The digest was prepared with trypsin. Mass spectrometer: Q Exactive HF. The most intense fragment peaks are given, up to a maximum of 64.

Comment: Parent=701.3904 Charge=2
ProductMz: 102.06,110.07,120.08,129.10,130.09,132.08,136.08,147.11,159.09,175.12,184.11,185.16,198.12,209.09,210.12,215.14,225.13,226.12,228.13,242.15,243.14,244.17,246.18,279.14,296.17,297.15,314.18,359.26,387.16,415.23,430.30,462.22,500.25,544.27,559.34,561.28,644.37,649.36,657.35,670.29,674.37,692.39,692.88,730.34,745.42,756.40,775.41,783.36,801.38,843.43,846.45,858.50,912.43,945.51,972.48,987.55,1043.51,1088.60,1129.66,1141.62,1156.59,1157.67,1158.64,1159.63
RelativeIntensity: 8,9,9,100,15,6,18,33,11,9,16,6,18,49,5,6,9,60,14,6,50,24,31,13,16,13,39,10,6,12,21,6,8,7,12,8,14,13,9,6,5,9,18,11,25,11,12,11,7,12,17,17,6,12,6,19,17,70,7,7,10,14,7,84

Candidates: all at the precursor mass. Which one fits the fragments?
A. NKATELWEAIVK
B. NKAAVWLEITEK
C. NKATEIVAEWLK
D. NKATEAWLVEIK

NKATELWEAIVK, labeled A.

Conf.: 99%
Ions assigned:
immonium E	102.06
y1-H2O	129.10
y1-NH3	130.09
y1	147.11
immonium W	159.09
b2-H2O	225.13
b2-NH3	226.12
b2	243.14
y2	246.18
b3-H2O	296.17
b3-NH3	297.15
b3	314.18
y3	359.26
internal WEA	387.16
b4	415.23
y4	430.30
internal LWEA	500.25
b5	544.27
y5	559.34
y11^2+	644.37
b6	657.35
precursor-H2O^2+	692.39
precursor-NH3^2+	692.88
y6	745.42
b7	843.43
y7	858.50
b8	972.48
y8	987.55
b9	1043.51
y9	1088.60
y10-H2O	1141.62
b10	1156.59
y10	1159.63
Probably co-isolated: VNHGFDIESTGVATIVDAEK [z=3] - y4 462.22, b6 670.29, y6 674.37, y7 775.41, y8 846.45